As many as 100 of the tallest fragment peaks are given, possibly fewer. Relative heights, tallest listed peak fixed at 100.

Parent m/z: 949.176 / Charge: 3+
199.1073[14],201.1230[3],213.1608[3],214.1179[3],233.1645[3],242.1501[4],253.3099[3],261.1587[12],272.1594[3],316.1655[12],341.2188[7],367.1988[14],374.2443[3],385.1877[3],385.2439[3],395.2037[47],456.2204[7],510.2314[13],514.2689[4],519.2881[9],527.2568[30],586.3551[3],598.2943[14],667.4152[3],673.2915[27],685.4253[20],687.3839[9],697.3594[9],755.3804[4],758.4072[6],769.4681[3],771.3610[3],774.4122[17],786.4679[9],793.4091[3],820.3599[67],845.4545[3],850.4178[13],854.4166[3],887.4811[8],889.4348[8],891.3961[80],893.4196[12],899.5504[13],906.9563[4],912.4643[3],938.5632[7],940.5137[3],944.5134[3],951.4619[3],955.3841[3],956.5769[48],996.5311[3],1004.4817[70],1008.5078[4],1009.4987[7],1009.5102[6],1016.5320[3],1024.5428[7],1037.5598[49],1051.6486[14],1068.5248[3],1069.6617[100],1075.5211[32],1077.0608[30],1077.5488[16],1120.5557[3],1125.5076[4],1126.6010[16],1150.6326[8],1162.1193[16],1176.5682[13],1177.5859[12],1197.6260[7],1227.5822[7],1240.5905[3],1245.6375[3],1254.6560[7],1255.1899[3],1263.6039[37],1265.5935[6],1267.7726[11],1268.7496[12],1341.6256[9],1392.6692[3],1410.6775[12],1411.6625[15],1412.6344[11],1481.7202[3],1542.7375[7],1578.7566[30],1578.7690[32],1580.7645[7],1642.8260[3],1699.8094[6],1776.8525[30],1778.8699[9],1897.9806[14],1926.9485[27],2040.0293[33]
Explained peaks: {"internal PT": 199.1073, "internal VT": 201.1230, "internal TAV": 272.1594, "internal PAF": 316.1655, "internal PTPA": 367.1988, "internal AVTL": 385.2439, "y3+": 395.2037, "y4+": 510.2314, "internal PTPAF": 514.2689, "b6+": 586.3551, "b7-H2O+": 667.4152, "y5+": 673.2915, "b7+": 685.4253, "b8+": 786.4679, "y6+": 820.3599, "y7+": 891.3961, "b9+": 899.5504, "b10-H2O+": 938.5632, "b10+": 956.5769, "y8+": 1004.4817, "b11-H2O+": 1051.6486, "b11+": 1069.6617, "y9+": 1075.5211, "y10+": 1176.5682, "b25++": 1254.6560, "y11+": 1263.6039, "b13+": 1267.7726, "y12-H2O+": 1392.6692, "y12+": 1410.6775, "y13+": 1481.7202, "y14+": 1578.7566, "y16+": 1776.8525}
Hits:
1. KTIATAVTLGIPTPAFSTALAFYDGYR | very strong
Mods: none | Elemental formula: C133H205N31O38 | Calculated monoisotopic mass: 2844.5062 Da | Bonds covered: 19 of 26 | Observed mass: 2844.506 Da | Order not fixed by the main ion series: K1-A6, P12-T13, Y26-R27

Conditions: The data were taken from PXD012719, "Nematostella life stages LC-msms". Species of origin: Nematostella vectensis. The protein sample was treated with trypsin for digestion. Tandem mass spectra were obtained on Q Exactive. The peak lists were processed by MaxQuant, which moves fragments of known charge to their 1+ m/z.